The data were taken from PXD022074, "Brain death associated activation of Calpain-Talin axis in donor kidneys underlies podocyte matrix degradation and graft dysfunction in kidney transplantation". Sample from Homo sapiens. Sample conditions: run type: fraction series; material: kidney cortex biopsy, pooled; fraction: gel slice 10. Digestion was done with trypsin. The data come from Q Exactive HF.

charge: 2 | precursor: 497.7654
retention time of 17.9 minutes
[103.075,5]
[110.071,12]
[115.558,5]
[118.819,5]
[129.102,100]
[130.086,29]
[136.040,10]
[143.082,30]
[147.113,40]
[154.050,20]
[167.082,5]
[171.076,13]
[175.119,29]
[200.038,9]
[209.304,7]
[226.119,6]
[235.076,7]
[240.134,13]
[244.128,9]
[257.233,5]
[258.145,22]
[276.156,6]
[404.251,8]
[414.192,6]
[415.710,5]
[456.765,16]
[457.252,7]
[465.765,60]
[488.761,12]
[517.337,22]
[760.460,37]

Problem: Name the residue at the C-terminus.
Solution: Lysine [K].

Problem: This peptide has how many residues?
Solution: Residues: 8.

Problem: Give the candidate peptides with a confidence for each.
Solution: SM[Oxidation]DKLKEK
Estimated probability: 99%

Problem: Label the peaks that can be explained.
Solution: 129.102: y1-H2O, 130.086: y1-NH3, 147.113: y1, 171.076: b2-CH4SO, 235.076: b2, 258.145: y2-H2O, 276.156: y2, 404.251: y3, 415.710: b7-H2O 2+, 465.765: p-CH4SO 2+, 488.761: p-H2O 2+, 517.337: y4, 760.460: y6

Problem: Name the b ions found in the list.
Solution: b2.

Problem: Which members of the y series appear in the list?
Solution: y1, y2, y3, y4 and y6.